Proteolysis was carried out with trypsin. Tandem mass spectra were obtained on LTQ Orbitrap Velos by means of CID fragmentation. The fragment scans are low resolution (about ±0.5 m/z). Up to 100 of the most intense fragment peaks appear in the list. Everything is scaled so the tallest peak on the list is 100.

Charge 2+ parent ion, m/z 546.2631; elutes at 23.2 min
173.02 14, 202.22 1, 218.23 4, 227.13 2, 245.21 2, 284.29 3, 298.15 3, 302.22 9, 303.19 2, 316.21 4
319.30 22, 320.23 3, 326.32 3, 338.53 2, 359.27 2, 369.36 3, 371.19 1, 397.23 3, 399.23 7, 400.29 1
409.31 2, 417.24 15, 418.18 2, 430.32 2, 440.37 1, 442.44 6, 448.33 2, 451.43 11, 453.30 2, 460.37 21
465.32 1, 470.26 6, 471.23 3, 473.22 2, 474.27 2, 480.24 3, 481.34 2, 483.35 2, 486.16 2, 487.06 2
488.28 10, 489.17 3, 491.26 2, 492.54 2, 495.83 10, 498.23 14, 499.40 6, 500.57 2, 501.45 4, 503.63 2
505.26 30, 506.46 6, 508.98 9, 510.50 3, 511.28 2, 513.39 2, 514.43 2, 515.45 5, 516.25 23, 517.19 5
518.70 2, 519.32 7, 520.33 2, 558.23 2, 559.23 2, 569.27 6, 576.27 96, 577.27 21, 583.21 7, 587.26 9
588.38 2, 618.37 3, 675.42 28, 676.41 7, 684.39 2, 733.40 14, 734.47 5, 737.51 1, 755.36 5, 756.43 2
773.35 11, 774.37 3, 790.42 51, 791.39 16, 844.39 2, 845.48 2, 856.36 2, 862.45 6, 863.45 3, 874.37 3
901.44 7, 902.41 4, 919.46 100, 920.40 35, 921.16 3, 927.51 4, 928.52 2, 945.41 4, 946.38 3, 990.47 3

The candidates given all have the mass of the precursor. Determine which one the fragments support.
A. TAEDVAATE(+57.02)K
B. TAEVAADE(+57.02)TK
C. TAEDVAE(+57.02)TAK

Choice C, TAEDVAE(+57.02)TAK.

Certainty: 0.90
Ion assignments: {"y8": 919.46, "y5": 576.27, "y7": 790.42, "y8 iso1": 920.40, "y4": 505.26, "y6": 675.42, "b5": 516.25, "y3": 319.30, "y8 2+": 460.37, "y5 iso1": 577.27, "y7 iso1": 791.39, "b4": 417.24, "b2": 173.02, "b5-H2O": 498.23, "y8-H2O 2+": 451.43, "b7": 773.35, "y9 2+": 495.83, "y4-NH3 or a5": 488.28, "b6": 587.26, "b3 or y3-NH3": 302.22, "y6 iso1": 676.41, "b4-H2O": 399.23, "y8-H2O": 901.44, "b6-H2O": 569.27, "b5-H2O iso1": 499.40, "b7-H2O": 755.36, "b5 iso1": 517.19, "b9-H2O": 927.51, "y2": 218.23, "b9": 945.41, "b8": 874.37, "b7 iso1": 774.37, "y9": 990.47, "b9 iso1": 946.38, "b4 iso1": 418.18, "b8-H2O": 856.36, "b6 iso1": 588.38, "b7-H2O iso1": 756.43, "b9-H2O iso1": 928.52, "b4-H2O iso1": 400.29}